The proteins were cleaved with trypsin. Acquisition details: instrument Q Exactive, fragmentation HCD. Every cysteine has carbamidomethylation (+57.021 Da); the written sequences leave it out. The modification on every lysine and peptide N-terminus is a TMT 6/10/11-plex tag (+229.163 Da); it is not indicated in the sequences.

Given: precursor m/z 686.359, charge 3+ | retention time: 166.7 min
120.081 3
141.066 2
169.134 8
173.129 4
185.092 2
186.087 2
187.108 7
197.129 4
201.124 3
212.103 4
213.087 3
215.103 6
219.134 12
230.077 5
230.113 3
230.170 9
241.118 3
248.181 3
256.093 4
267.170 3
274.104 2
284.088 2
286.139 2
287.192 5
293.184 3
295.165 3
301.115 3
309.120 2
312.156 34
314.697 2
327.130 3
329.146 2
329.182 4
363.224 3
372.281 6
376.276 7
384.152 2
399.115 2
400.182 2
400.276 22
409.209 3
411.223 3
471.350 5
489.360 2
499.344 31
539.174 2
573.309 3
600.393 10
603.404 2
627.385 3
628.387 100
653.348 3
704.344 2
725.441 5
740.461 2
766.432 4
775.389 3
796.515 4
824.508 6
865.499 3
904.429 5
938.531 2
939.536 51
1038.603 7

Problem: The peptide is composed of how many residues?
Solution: Residue count: 18.

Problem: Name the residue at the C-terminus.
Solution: It is valine (V).

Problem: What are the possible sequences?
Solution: GLVEPVDVVDNADGTQTV, secure, 99%

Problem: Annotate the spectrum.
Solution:
b4: 628.387
b7: 939.536
internal PVD: 312.156
b3: 499.344
b2: 400.276
y2: 219.134
a4: 600.393
intact tag: 230.170
internal PV-28: 169.134
b8: 1038.603
internal VD-28: 187.108
b6: 824.508
internal VD: 215.103
a2: 372.281
a3: 471.350
b1: 287.192
internal DN: 230.077
b5: 725.441
a6: 796.515
internal DGT-18: 256.093
y3-18: 329.182
internal TQ-18: 212.103
internal PV: 197.129
internal DNA: 301.115
internal TQ: 230.113
y2-18: 201.124
internal PVDV: 411.223
internal VDN: 329.146
internal NA: 186.087
internal DGT: 274.104
internal VDNA: 400.182

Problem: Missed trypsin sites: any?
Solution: Missed sites: 0.

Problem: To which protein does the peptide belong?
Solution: Filamin-A (FLNA, P21333), residues 1492 to 1509.

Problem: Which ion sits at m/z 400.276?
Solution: m/z 400.276 is identified as b2, representing the first 2 residues (GL), charge 1+.

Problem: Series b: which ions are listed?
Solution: b1, b2, b3, b4, b5, b6, b7 and b8.